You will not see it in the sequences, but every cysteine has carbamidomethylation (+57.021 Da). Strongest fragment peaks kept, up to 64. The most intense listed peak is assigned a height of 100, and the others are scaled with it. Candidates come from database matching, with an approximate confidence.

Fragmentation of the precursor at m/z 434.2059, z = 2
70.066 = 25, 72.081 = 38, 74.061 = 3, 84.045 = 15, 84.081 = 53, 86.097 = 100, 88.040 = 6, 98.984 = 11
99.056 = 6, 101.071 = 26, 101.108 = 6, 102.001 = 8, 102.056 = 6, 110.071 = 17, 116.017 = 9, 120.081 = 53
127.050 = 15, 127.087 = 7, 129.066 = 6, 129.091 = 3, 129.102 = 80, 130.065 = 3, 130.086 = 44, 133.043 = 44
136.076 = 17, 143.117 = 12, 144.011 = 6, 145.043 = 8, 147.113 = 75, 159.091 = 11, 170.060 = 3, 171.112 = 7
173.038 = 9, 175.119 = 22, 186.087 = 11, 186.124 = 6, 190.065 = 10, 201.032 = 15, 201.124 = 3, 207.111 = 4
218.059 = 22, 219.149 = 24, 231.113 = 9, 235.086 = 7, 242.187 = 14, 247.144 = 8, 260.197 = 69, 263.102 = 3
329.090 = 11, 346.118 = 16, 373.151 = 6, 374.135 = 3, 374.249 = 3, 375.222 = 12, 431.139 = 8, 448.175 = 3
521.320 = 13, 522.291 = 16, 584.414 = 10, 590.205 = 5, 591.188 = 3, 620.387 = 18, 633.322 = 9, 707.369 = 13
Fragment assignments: imm. Q-NH3 (84.045); imm. K-NH3 (84.081); imm. L/I (86.097); imm. D (88.040); imm. Q (101.071); imm. K (101.108); imm. F (120.081); y1-H2O (129.102); y1-NH3 (130.086); a1 (133.043); y1 (147.113); internal-GQ (186.087); a2 (190.065); b2 (218.059); y2-H2O (242.187); y2 (260.197); internal-FD (263.102); b3-NH3 (329.090); b3 (346.118); y3 (375.222); y4 (522.291); b5-H2O (590.205); b5-NH3 (591.188); y5-NH3 (633.322); y6 (707.369)
Best hit: CGQFDLK (99%)
PTMs: only the fixed ones; Calculated mass: 866.3956 Da; Precursor error: +1.9 ppm; Protein match: Glycoside hydrolase family 38 N-terminal domain-containing protein (DPMN_140453, A0A9D4JLR3); Location: 467-473

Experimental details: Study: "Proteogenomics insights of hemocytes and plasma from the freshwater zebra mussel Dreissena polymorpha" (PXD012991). Species: Dreissena polymorpha. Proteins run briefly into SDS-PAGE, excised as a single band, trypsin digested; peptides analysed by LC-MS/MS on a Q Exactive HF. The protease used was trypsin.